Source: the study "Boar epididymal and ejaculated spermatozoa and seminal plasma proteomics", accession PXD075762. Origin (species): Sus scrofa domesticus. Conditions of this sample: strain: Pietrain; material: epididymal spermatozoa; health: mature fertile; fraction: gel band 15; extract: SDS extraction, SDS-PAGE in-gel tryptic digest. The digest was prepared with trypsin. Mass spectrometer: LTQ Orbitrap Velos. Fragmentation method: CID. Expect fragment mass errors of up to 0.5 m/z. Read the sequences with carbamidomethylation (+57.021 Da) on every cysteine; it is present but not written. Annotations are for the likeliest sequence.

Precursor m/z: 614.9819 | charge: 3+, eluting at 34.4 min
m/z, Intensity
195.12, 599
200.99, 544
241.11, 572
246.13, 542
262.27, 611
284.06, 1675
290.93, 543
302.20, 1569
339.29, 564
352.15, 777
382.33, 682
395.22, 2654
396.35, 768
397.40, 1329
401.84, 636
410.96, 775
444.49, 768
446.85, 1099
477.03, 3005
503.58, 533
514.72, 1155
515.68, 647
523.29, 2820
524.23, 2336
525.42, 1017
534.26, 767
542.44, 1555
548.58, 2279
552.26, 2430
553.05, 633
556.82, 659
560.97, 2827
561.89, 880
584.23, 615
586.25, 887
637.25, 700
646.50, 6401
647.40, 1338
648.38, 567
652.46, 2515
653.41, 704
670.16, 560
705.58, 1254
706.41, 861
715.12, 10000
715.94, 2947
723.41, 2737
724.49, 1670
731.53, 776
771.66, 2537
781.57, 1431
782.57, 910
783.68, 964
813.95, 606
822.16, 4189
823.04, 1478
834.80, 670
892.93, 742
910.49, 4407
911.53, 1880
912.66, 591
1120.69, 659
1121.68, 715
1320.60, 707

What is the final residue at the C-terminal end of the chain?
Arginine, symbol R.

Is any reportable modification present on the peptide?
No reportable modification.

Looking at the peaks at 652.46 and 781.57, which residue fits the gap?
Delta = 129.11; match: glutamate (E) (residue mass 129.04).

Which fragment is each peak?
395.22	y3 +GYR
523.29	y4 +K
262.27	y4²⁺
652.46	y5 +E
781.57	y6 +E
910.49	y7 +E
1120.69	y9 +PI
560.97	y9²⁺
646.50	y11²⁺ +GN
715.12	y12²⁺ +H
477.03	y12³⁺
771.66	y13²⁺ +L
514.72	y13³⁺
822.16	y14²⁺ +T
548.58	y14³⁺
586.25	y15³⁺ +L
302.20	b3 +SLT
723.41	b7
410.96	b8²⁺ +P
1320.60	b12
534.26	b5-H2O
401.84	b8-H2O²⁺
396.35	y3+i
653.41	y5+i
724.49	b7+i
782.57	y6+i
911.53	y7+i

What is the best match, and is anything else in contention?
SLTLHGNPIEEEKGYR, 99%

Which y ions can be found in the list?
y3, y4, y5, y6, y7, y9, y11, y12, y13, y14 and y15.

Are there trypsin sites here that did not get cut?
n = 1; after K13.

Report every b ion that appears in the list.
b3, b7, b8 and b12.